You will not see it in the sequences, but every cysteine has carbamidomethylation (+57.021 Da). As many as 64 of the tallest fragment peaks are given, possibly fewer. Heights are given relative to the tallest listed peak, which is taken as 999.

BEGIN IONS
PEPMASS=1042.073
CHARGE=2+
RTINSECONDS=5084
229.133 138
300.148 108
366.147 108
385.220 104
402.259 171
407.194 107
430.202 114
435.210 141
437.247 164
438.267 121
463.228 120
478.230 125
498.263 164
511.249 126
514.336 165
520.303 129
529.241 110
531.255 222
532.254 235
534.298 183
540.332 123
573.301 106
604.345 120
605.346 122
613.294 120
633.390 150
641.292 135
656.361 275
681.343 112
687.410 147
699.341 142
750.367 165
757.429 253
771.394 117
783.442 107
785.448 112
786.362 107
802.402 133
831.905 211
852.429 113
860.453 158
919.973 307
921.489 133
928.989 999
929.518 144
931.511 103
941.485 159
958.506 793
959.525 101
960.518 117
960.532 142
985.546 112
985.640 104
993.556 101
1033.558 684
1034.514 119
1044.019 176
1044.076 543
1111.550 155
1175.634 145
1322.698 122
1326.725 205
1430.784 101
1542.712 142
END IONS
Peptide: LLPAFNTPTGIPWAMVNLK 90%
Matched intensity: 33% | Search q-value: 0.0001 | Protein: Mannosyl-oligosaccharide 1,2-alpha-mannosidase IB (MAN1A2, O60476) | Order not fixed by the main ion series: P3-T7, P8-I11, P12-A14, M15-K19
Peak identities:
internal-PAFNT	531.255
y5	604.345
b7	757.429
y17-H2O 2+	919.973
y17 2+	928.989
y8-NH3	941.485
y8	958.506
y18 2+	985.546
precursor-NH3 2+	1033.558
y12	1326.725

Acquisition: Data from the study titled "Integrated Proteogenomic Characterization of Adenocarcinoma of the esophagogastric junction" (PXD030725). Species: Homo sapiens. Peptides were generated by digestion with trypsin. What were the spectra measured on? autoflex.